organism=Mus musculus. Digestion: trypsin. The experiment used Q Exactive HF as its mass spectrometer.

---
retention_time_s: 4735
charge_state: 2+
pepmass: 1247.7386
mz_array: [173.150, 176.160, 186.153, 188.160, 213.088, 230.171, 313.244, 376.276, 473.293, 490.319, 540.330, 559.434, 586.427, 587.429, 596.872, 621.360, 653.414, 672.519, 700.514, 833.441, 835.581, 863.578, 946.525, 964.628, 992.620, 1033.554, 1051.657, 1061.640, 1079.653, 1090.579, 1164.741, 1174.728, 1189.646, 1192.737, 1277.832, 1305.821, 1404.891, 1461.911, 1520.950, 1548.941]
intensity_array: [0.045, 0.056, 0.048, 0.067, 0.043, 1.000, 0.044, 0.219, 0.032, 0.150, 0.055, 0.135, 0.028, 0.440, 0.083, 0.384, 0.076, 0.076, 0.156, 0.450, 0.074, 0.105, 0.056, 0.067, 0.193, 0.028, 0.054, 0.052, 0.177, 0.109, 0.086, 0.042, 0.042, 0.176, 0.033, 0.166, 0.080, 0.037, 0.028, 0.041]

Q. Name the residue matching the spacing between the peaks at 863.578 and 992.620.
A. A residue mass of 129.043, that of glutamate (E), matches the observed gap of 129.042.

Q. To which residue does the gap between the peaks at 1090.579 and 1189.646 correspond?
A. Spacing 99.067 -> valine (V), residue mass 99.068.

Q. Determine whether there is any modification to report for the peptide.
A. Yes, the peptide is modified: a TMT 6/10/11-plex tag on the N-terminus, a TMT 6/10/11-plex tag on K1 and a TMT 6/10/11-plex tag on K16.

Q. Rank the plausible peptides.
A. (tmt)-K(tmt)LYESLLVGSLPDMNK(tmt) (prob. 99%)

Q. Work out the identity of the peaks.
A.
213.09 internal-PD
230.17 cleaved tag
376.28 y1
473.29 y2-17
490.32 y2
559.43 a1
587.43 b1
621.36 y3
672.52 a2
700.51 b2
833.44 y5
835.58 a3
863.58 b3
946.53 y6
964.63 a4
992.62 b4
1033.55 y7
1051.66 a5
1061.64 b5-18
1079.65 b5
1090.58 y8
1164.74 a6
1174.73 b6-18
1189.65 y9
1192.74 b6
1277.83 a7
1305.82 b7
1404.89 b8
1461.91 b9
1520.95 a10
1548.94 b10

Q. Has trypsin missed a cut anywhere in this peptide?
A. Total missed: 1 (after K1).

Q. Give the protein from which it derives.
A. Glycogen [starch] synthase, muscle (Gys1, Q9Z1E4), residues 403 to 418.

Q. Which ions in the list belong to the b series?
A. b1, b2, b3, b4, b5, b6, b7, b8, b9 and b10.

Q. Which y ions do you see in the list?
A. y1, y2, y3, y5, y6, y7, y8 and y9.